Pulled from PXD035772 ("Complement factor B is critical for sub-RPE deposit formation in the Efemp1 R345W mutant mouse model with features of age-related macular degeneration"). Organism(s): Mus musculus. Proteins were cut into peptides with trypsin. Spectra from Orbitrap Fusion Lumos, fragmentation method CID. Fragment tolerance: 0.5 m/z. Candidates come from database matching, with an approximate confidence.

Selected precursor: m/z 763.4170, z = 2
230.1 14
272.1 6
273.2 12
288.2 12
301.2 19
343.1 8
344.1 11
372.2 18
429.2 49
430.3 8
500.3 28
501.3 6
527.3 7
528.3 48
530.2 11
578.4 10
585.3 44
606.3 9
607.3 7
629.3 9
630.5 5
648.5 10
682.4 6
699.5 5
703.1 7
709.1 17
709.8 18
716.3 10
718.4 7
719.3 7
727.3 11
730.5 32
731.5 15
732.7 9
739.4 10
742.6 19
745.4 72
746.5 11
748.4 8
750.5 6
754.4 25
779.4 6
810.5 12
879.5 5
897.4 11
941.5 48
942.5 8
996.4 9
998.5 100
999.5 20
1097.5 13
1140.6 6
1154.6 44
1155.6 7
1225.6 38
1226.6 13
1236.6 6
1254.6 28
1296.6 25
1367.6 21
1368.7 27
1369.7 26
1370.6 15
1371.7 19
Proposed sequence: [+229.1629]-AAGVGPGASVGSNPR
Match probability: 99%
Monoisotopic mass: 1524.8211 Da
Matched intensity: 59%
Bonds covered: 12 of 14
Taxon: Mus musculus
Measured neutral mass: 1524.819 Da
Order not fixed by the main ion series: G11-S12, P14-R15
Peak identities:
272.1: y2+
273.2: a1+
301.2: b1+
344.1: a2+
372.2: b2+
429.2: b3+
430.3: b3+ iso1
500.3: a4+
528.3: b4+
530.2: y5+
585.3: b5+
629.3: y6+
682.4: b6+
716.3: y7+
739.4: b7+
754.4: precursor-H2O++
810.5: b8+
879.5: b9-H2O+
897.4: b9+
941.5: y10+
942.5: y10+ iso1
996.4: b10+
998.5: y11+
999.5: y11+ iso1
1097.5: y12+
1140.6: b12+
1154.6: y13+
1155.6: y13+ iso1
1225.6: y14+
1226.6: y14+ iso1
1236.6: b13-H2O+
1254.6: b13+